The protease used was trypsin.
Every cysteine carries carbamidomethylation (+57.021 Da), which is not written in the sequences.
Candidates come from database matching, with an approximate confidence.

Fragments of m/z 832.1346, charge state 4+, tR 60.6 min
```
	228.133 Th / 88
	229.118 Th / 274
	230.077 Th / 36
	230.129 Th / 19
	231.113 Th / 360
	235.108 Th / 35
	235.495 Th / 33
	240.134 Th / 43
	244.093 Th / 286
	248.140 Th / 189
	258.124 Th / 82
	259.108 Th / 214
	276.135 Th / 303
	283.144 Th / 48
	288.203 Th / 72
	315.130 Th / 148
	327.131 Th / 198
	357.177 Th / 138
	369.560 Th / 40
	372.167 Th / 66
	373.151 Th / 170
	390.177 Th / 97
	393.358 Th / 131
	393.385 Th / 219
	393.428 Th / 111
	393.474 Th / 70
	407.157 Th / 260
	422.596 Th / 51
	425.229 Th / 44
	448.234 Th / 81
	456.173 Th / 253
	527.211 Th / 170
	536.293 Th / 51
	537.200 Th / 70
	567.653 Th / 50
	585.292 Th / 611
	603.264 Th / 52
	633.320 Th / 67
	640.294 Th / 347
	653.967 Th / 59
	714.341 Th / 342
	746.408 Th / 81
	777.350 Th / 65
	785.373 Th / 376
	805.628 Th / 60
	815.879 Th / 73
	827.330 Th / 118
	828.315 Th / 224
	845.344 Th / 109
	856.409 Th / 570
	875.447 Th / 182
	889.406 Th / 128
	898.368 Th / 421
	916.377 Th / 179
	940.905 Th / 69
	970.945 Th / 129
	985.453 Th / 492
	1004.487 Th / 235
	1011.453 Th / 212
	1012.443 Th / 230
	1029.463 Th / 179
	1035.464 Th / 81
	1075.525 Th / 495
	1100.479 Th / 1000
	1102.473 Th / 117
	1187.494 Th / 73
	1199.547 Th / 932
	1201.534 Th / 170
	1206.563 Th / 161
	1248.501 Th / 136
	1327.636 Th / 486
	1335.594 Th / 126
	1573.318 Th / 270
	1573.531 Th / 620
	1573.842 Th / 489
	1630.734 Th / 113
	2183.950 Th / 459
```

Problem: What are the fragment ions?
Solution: {"internal-IN": 228.133, "internal-DN": 230.077, "internal-FS": 235.108, "internal-NE": 244.093, "a2": 248.140, "b2-H2O": 258.124, "b2-NH3": 259.108, "b2": 276.135, "y2": 288.203, "internal-NEA": 315.130, "internal-NPD": 327.131, "internal-INE": 357.177, "b3-H2O": 372.167, "b3-NH3": 373.151, "b3": 390.177, "internal-NEY": 407.157, "y3": 448.234, "internal-PDNE": 456.173, "internal-EYFS": 527.211, "y4": 585.292, "internal-PDNEAL": 640.294, "y5": 714.341, "y6": 785.373, "y14^2": 815.879, "b7-H2O": 827.330, "b7-NH3": 828.315, "b7": 845.344, "y7": 856.409, "y15^2": 889.406, "b8-H2O": 898.368, "b8": 916.377, "y16^2": 970.945, "y8": 985.453, "b9-H2O": 1011.453, "b9-NH3": 1012.443, "b9": 1029.463, "y17^2": 1035.464, "y9": 1100.479, "y10": 1199.547, "y11": 1327.636, "y18": 2183.950}

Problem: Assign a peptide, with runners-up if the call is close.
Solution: QFNPDNEALINEYFSSEKVDEAAEHCLR (prob. 0.99)

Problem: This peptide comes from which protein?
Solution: Uncharacterized protein (A0A5K4F889), residues 11 to 38.

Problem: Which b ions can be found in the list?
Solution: b2, b3, b7, b8 and b9.

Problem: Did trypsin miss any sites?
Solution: Yes, 1; the enzyme did not cut after K18.

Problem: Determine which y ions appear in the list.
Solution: y2, y3, y4, y5, y6, y7, y8, y9, y10, y11, y14, y15, y16, y17 and y18.